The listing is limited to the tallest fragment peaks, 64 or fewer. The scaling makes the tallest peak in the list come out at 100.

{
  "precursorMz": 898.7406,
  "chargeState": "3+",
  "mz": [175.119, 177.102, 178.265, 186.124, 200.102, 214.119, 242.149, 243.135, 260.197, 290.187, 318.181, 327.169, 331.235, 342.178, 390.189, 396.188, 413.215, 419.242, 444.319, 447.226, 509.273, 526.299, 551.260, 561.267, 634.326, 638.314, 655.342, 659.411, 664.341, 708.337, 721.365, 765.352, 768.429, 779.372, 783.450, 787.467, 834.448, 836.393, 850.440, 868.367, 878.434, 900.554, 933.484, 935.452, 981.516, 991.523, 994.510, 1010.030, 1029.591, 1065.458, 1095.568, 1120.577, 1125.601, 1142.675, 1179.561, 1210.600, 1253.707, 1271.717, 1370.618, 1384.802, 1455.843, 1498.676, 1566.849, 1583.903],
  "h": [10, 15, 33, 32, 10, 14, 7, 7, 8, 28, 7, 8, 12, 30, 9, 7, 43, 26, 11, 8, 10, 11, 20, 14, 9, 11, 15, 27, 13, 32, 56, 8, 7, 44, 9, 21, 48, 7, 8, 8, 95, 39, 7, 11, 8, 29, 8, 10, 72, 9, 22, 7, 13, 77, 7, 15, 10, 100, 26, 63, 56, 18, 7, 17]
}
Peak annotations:
y1	175.119
y3	419.242
y5	634.326
y6	721.365
y7	834.448
y8	981.516
y9	1095.568
y11	1370.618
y12	1498.676
b2	318.181
b3	447.226
b4	561.267
b5	708.337
b6	868.367
a1	177.102
a2	290.187
Assignment: [Carbamidomethyl]-FLENFC[Carbamidomethyl]QSLQC[Carbamidomethyl]DNFLSSQPFR
Assignment confidence: fair
Measured neutral mass: 2693.200 Da

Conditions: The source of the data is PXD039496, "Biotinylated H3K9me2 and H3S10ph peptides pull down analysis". Organism of origin: Mus musculus. The sample: strain: EGFP-SSC cell line; material: spermatogonial stem cell lysate; treatment: H3S10ph peptide bait; time: 48 h differentiation co-culture; extract: biotin-streptavidin peptide pull-down, on-bead digest. enzyme=trypsin. The instrument in this experiment was Orbitrap Fusion Lumos. Fragment m/z values are singly charged equivalents where a charge could be assigned, and as recorded otherwise.